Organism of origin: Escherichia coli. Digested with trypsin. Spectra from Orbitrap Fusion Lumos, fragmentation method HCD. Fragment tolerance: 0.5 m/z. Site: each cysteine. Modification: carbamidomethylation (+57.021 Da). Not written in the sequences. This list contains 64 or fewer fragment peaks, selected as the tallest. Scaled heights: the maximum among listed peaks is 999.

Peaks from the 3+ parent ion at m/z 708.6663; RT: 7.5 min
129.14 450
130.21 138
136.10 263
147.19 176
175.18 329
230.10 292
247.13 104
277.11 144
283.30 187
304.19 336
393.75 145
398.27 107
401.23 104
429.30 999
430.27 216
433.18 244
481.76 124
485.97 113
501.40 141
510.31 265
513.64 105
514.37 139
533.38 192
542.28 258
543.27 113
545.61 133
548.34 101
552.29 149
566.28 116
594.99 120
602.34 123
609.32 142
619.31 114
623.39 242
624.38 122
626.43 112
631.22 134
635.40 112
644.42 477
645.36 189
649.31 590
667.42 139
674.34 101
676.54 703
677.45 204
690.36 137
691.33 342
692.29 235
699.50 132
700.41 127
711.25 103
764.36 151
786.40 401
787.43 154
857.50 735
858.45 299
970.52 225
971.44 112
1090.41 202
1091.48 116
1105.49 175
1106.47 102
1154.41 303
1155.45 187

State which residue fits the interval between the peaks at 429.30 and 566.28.
The distance between the peaks is 136.98, which fits the residue mass of histidine (H), 137.06.

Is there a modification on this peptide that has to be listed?
Yes, specifically oxidation on M4 and oxidation on M8.

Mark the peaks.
[(147.19, "y1 +K"), (429.30, "y4 +PGK"), (566.28, "y5 +H"), (623.39, "y6 +G"), (786.40, "y7 +Y"), (393.75, "y7^2"), (857.50, "y8 +A"), (970.52, "y9 +I"), (485.97, "y9^2"), (635.40, "b6"), (764.36, "b7 +E"), (513.64, "b9^2 +M[+15.9949]D"), (542.28, "b10^2 +G"), (1154.41, "b11 +A"), (129.14, "y1-H2O"), (533.38, "b10-H2O^2"), (548.34, "b5 or y5-H2O"), (136.10, "imm Y"), (430.27, "y4 iso1"), (624.38, "y6 iso1"), (787.43, "y7 iso1"), (858.45, "y8 iso1"), (971.44, "y9 iso1"), (1155.45, "b11 iso1")]

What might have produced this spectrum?
KGNM[+15.9949]TSEM[+15.9949]DGAIAYGHPGKK (confidence 0.99)

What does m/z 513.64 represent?
m/z 513.64 is labelled b9^2, which refers to the first 9 residues (KGNMTSEMD), charge 2+.

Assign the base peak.
Assignment for m/z 429.30: y4, i.e. the last 4 residues (PGKK), charge 1+.

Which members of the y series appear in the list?
y1, y4, y5, y6, y7, y8 and y9.

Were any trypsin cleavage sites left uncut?
2 found, after K1 and K19.